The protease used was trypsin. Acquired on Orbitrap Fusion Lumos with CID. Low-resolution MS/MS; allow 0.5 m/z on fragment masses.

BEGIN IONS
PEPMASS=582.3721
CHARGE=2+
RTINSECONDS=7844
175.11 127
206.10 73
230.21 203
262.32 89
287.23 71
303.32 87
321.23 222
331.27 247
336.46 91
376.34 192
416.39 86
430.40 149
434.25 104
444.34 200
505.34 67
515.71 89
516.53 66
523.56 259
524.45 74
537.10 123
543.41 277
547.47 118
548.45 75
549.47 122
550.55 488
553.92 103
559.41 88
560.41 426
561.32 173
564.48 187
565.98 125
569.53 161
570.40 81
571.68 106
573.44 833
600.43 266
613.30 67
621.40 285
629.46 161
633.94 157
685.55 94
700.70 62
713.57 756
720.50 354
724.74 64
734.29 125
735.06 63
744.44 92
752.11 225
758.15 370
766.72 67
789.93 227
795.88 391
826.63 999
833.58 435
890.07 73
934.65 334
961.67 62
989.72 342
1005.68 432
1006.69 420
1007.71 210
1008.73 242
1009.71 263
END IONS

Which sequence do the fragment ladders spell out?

At charge 2+, a precursor m/z of 582.3721 gives a neutral mass of 1162.730 Da.

Starting from water plus a proton (19.018), the y series reads from the C-terminus:
y1 175.11: +156.09 = R
y 564.48: +389.37 = a gap, left open
y 621.40: +56.92 = G
y 720.50: +99.10 = V
y 833.58: +113.08 = L/I
Step from the last y ion to MH+: 330.16 = T with the terminal +229.16

Reading the b ions from the N-terminus, with a proton (1.007) as the start:
b1 331.27: +330.26 = T with the terminal +229.16
b2 444.34: +113.07 = L/I
b3 543.41: +99.07 = V
b4 600.43: +57.02 = G
b5 713.57: +113.14 = L/I
b6 826.63: +113.06 = L/I
b7 989.72: +163.09 = Y
The gap from the last b ion to the whole peptide (MH+, less water) is 156.01, which corresponds to R

We match the spectrum to (+229.16)-TIVGLLYR, calculated mass 1162.728 Da. These steps cannot tell L from I.

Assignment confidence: 99%
Identified fragments: y1+ 175.11, y4+ 564.48, y5+ 621.40, y6+ 720.50, y7+ 833.58, b1+ 331.27, b2+ 444.34, b3+ 543.41, b4+ 600.43, b5+ 713.57, b6+ 826.63, b7+ 989.72, y2-NH3+ 321.23, y3-NH3+ 434.25, a1+ 303.32, a2+ 416.39, a5+ 685.55, a7+ 961.67, parent-H2O++ 573.44